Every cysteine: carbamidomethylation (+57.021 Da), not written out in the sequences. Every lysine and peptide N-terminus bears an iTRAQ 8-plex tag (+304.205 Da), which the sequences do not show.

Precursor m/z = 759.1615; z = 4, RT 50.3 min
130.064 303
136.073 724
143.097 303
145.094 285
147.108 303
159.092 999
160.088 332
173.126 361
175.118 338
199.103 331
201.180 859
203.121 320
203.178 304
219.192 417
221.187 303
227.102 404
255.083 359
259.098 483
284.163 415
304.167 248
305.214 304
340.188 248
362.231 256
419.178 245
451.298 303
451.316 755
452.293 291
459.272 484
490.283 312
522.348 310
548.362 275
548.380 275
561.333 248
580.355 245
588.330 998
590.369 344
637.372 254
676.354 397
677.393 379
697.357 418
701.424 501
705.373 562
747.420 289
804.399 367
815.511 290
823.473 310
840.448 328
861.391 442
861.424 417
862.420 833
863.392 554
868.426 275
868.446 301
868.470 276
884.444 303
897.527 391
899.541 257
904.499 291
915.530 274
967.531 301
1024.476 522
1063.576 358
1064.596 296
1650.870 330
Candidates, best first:
  GSQQYVSLTVPELTQQM[Oxidation]WDAK - 90%
Mods: oxidation on M17 | Calculated monoisotopic mass: 3032.5738 Da | Matched intensity: 21% | Backbone bonds with an ion: 8 of 20 | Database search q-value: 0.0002 | Observed mass: 3032.617 Da | Order not shown by the fragments: S2-Q4, S7-M17
Annotated peaks:
* 159.092 = immonium W
* 451.316 = y1
* 136.073 = immonium Y
* 705.373 = b4
* 840.448 = a5
* 823.473 = y4
* 522.348 = y2
* 868.446 = b5
* 967.531 = b6
* 362.231 = b1
* 637.372 = y3

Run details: Sample source (organism): Arachis hypogaea. Recorded for this sample: run type: fraction series; material: shell; extract: high-pH reversed-phase peptide fraction; itraq channels: mixed treatment conditions. The protease used was trypsin. The peptides were measured on TripleTOF 5600.